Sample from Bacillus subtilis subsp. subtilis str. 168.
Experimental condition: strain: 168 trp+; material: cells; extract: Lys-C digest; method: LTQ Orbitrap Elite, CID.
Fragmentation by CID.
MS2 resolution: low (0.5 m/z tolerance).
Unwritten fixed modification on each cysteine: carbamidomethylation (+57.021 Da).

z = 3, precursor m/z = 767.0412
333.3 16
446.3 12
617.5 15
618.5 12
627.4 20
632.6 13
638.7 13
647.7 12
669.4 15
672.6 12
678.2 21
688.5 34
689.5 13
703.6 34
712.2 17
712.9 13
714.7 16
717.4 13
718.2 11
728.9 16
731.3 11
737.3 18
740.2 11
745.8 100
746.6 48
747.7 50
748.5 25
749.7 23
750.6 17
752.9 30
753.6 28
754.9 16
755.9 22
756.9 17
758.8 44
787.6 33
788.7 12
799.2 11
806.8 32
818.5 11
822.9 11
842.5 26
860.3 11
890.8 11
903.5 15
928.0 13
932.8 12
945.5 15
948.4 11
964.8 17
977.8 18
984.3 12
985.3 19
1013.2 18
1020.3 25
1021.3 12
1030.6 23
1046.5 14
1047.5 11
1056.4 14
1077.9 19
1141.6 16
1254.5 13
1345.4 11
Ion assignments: 333.3: y3 +GEK; 446.3: y4 +I; 617.5: y5 +K(carb); 688.5: y6 +A; 787.6: y7 +V; 945.5: y9 +SA; 1020.3: y19^2+; 627.4: b11^2+; 678.2: b12^2+ +T; 806.8: b15^2+ +SAV; 984.3: b18^2+ +AK(carb)I; 689.5: y6 isotope; 788.7: y7 isotope
Call: MENGSTVEEYITSAVAK(carb)IGEK [90%]
Elemental formula: C97H159N25O37S | Monoisotopic mass: 2298.1049 Da | Mass error: -1.4 ppm | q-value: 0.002 | Protein: Elongation factor Ts (tsf, P80700) | Residues: 115-135 | Order not fixed by the main ion series: M1-E2, N3-I11, S13-A14, G19-K21